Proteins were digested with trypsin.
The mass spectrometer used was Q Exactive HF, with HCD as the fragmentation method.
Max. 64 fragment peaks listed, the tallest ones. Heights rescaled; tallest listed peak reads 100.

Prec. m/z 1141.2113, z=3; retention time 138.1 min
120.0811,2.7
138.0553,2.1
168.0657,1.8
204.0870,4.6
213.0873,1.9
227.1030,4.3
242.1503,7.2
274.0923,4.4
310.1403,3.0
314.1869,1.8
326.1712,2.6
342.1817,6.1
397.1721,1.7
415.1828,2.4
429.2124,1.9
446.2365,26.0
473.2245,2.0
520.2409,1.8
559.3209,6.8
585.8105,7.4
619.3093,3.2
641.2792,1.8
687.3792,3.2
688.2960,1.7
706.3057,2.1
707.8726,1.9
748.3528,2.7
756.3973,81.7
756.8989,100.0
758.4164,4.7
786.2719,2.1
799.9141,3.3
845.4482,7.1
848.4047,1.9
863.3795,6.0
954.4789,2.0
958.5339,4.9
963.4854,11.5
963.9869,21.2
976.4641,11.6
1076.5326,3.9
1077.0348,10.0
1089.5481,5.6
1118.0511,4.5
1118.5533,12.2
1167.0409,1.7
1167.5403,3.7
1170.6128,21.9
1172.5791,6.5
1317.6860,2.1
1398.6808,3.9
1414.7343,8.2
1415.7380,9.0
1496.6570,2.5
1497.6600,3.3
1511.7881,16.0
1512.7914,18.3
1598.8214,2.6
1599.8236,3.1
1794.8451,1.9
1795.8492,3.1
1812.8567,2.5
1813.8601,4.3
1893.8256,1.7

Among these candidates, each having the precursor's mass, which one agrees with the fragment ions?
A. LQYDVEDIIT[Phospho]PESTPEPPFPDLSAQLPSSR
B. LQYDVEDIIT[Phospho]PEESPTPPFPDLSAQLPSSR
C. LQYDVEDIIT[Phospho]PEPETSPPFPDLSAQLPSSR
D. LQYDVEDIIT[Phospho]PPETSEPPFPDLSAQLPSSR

C (LQYDVEDIIT[Phospho]PEPETSPPFPDLSAQLPSSR). b and y ions with a match: 24 for A, 24 for B, 26 for C and 22 for D.

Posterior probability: 99%
What each peak is: 756.90 y14^2 iso1; 756.40 y14^2; 446.24 y4; 1170.61 y11; 963.99 y18^2 iso1; 1512.79 y14 iso1; 1511.79 y14; 976.46 b8; 963.49 y18^2; 1415.74 y13 iso1; 1414.73 y13; 585.81 y11^2; 242.15 b2; 845.45 y8; 559.32 y5; 1172.58 b10-H3PO4; 342.18 int. PPF; 863.38 b7; 1089.55 b9; 958.53 y9; 758.42 y7; 1118.05 y21-H3PO4^2; 227.10 int. PE; 1813.86 b16-H3PO4 iso1; 1398.68 b12-H3PO4; 1076.53 y20^2; 1167.54 y21^2 iso1; 799.91 y15^2; 1497.66 b12 iso1; 619.31 b5; 687.38 y6; 1599.82 y15 iso1; 748.35 b6; 120.08 F immonium; 326.17 int. PDL; 1598.82 y15; 1812.86 b16-H3PO4; 1496.66 b12; 415.18 int. PETS; 1317.69 y12; 954.48 y18-H2O^2; 213.09 int. PD; 429.21 y4-NH3; 707.87 y13^2; 641.28 int. PEPETS; 520.24 b4; 1167.04 y21^2